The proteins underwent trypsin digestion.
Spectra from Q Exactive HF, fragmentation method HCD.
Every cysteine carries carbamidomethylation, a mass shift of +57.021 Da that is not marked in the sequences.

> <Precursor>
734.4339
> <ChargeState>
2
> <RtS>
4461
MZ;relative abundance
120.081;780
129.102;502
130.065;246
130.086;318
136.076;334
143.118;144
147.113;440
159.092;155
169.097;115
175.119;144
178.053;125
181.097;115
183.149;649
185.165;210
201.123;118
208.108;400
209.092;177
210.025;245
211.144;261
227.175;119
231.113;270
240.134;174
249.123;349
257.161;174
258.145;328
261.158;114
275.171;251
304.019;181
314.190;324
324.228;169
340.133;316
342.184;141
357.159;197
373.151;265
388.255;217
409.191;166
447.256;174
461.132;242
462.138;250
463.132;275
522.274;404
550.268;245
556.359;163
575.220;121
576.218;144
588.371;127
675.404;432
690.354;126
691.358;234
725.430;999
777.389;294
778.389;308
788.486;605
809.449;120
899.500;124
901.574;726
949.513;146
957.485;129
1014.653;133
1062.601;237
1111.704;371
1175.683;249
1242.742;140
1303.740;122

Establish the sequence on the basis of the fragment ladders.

The uncharged mass of the precursor at m/z 734.4339 (2+) is 1466.853 Da.

Stepping through the y ions from the C-terminus, beginning from water plus a proton (19.018):
y1 147.113: +128.095 = K
y2 275.171: +128.058 = Q
y3 388.255: +113.084 = L/I
y5 588.371: +200.116 = maybe L/I + S, or T + V; order not shown
y6 675.404: +87.033 = S
y7 788.486: +113.082 = L/I
y8 901.574: +113.088 = L/I
y9 1014.653: +113.079 = L/I
y10 1111.704: +97.051 = P
y11 1242.742: +131.038 = M
Remainder from the last y ion to MH+: 225.12 = maybe P + Q; order not shown

Putting the steps together: [gap 225.12]MPLLLS[gap 200.116]LQK. This is not a full sequence. I and L are not distinguished.

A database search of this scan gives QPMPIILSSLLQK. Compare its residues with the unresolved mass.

The gap of 225.12 is QP, calculated 225.111.
The gap of 200.116 is SL, calculated 200.116.
Peptide mass: 1466.853 Da (calculated).

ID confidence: confident
Interpreted peaks: parent-18^2 = 725.430, y8 = 901.574, int PI-28 = 183.149, y7 = 788.486, y1-18 = 129.102, y1 = 147.113, y6 = 675.404, b2-18 = 208.108, y10 = 1111.704, y2-17 = 258.145, y1-17 = 130.086, b3-17 = 340.133, int PI = 211.144, y2 = 275.171, b11-18 = 1175.683, b5-17 = 550.268, b10-18 = 1062.601, y3 = 388.255, b3 = 357.159, b2-17 = 209.092, y2-18 = 257.161, int PII = 324.228, y10^2 = 556.359, b9-18 = 949.513, int MPI = 342.184, y11 = 1242.742, y9 = 1014.653, y5 = 588.371, b12-18 = 1303.740, int II = 227.175, int LS = 201.123